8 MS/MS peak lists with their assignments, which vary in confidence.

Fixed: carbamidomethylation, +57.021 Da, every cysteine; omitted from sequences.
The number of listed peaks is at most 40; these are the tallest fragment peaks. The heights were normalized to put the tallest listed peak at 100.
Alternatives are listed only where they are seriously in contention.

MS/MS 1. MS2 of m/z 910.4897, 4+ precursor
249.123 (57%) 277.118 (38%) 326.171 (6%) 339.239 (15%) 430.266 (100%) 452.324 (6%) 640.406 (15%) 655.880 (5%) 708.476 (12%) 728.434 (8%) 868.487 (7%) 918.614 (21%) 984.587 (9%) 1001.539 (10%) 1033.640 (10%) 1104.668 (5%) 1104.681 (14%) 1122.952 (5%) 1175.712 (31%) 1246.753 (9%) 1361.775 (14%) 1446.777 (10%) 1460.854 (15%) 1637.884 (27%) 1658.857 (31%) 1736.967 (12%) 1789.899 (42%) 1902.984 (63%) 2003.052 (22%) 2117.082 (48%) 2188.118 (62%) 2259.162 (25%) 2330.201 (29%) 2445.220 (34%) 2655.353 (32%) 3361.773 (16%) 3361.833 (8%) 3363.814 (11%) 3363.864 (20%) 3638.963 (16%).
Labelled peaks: none
Assignment: no confident match
Measured neutral mass: 3637.930 Da

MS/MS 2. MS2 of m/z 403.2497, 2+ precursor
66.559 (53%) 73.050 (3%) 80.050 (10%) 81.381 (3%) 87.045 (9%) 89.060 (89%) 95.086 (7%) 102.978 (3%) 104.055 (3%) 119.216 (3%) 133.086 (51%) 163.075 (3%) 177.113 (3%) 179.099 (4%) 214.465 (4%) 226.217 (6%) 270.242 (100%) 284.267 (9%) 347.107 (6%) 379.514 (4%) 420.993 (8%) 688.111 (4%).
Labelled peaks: none
Assignment: unknown
Measured neutral mass: 804.485 Da

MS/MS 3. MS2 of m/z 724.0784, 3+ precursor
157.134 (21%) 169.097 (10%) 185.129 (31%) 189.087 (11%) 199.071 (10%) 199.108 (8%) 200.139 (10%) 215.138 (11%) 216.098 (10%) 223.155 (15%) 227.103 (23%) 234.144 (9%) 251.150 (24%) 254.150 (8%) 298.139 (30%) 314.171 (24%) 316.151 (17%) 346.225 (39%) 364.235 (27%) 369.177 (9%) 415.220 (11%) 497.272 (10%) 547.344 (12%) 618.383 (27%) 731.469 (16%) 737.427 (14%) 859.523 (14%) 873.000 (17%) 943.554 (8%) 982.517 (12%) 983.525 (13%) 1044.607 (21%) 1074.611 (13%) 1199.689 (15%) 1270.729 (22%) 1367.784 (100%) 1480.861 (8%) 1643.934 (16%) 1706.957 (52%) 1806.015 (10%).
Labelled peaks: none
Assignment: none found
Measured neutral mass: 2169.213 Da

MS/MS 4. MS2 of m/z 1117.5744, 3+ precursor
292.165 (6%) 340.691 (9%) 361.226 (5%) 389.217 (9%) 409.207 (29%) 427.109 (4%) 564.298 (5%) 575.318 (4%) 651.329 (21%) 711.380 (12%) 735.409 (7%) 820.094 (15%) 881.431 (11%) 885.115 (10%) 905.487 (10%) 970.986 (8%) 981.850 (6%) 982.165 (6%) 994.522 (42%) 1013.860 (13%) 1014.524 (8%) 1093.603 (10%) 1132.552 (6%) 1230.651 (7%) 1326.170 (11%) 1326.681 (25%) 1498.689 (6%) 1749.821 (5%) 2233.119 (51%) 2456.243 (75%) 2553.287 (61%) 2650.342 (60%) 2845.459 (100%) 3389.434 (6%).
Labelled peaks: none
Assignment: unknown
Measured neutral mass: 3349.701 Da

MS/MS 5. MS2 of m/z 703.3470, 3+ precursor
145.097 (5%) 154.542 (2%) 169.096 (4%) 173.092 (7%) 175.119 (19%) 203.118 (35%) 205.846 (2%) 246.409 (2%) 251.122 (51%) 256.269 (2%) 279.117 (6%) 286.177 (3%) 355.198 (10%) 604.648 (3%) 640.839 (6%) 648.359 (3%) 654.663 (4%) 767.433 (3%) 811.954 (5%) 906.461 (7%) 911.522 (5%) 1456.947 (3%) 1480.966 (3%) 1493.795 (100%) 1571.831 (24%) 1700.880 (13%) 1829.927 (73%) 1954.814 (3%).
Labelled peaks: none
Assignment: unidentified
Measured neutral mass: 2107.019 Da

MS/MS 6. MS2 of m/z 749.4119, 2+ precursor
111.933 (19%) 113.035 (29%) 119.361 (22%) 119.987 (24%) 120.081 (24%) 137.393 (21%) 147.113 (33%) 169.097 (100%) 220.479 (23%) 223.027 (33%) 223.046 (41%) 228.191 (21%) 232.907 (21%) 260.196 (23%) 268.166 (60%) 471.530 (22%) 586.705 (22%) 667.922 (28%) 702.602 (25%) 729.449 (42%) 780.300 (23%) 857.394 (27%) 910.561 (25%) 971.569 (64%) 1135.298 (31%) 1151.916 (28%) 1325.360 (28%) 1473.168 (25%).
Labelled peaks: {"147.11": "y1", "260.20": "y2", "729.45": "y6", "120.08": "imm F"}
Assignment: EGQFAHVRALELK
Confidence in the match: 0.45
Could also be: none of these 0.55
Measured neutral mass: 1496.809 Da

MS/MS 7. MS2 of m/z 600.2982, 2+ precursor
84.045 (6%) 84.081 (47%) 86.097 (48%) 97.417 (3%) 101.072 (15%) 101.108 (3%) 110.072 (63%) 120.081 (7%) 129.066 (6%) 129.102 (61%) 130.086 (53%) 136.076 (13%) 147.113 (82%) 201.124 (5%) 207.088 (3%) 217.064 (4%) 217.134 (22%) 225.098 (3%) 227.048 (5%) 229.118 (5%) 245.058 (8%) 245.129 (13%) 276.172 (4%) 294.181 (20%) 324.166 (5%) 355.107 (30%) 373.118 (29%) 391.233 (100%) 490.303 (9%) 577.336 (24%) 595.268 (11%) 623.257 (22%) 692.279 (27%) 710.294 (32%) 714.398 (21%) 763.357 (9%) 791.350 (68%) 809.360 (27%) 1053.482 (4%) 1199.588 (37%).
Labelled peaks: none
Assignment: not identified
Measured neutral mass: 1198.582 Da

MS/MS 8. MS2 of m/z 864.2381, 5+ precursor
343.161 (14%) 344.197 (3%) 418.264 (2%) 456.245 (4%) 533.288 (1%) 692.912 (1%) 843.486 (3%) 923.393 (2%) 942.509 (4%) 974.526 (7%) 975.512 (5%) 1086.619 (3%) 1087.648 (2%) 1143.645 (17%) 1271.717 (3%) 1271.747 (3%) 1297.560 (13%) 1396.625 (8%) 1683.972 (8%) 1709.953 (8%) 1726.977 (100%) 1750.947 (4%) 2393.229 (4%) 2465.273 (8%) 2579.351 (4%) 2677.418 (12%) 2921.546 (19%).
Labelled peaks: {"1271.72": "y11", "1750.95": "y16", "2465.27": "y23", "2677.42": "y25", "2921.55": "y27", "974.53": "y27+++", "1297.56": "b11", "1396.63": "b12", "344.20": "internal-VPF"}
Assignment: SGVMYECIKNDVPFVLAGSIRDDGPIPDVVTDVVEAQRR
Confidence in the match: 0.60
Could also be: none of these 0.40
Measured neutral mass: 4316.154 Da

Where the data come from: The sample comes from Nitrososphaera viennensis EN76. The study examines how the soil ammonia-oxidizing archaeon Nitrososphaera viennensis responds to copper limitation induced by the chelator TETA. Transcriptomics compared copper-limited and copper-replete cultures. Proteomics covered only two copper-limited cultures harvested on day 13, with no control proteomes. Enzyme: trypsin. Acquisition was done on Q Exactive Plus. Fragment m/z values are singly charged equivalents where a charge could be assigned, and as recorded otherwise.